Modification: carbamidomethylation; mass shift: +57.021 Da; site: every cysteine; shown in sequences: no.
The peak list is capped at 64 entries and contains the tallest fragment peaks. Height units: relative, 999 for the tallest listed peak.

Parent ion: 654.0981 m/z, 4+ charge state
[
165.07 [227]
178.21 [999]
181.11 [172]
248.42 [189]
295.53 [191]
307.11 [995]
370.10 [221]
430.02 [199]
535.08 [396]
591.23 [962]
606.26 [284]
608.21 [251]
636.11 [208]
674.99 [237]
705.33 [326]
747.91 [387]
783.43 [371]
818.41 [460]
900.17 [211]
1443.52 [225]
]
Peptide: HAPDANVLVMAAAVADFRPAHVAAAK
Posterior probability: 0.60
Next best: none in contention
Fragment matches:
ion	m/z
a2	181.11
b6	606.26
b7	705.33
y15++	747.91
y16++	783.43
b8	818.41

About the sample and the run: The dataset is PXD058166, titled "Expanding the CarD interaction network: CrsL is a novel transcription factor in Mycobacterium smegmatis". Sample species: Mycolicibacterium smegmatis. Sample details: material: cells; genotype: ApeB-FLAG; treatment: anhydrotetracycline induction; dose: 10 ng/mL anhydrotetracycline; time: exponential phase (6 h); medium: Middlebrook 7H9 with 0.2% glycerol and 0.05% Tween 80; extract: anti-FLAG immunoprecipitation eluate. The enzyme used for digestion was trypsin. The spectra come from Orbitrap Fusion Lumos, and fragmentation was by HCD.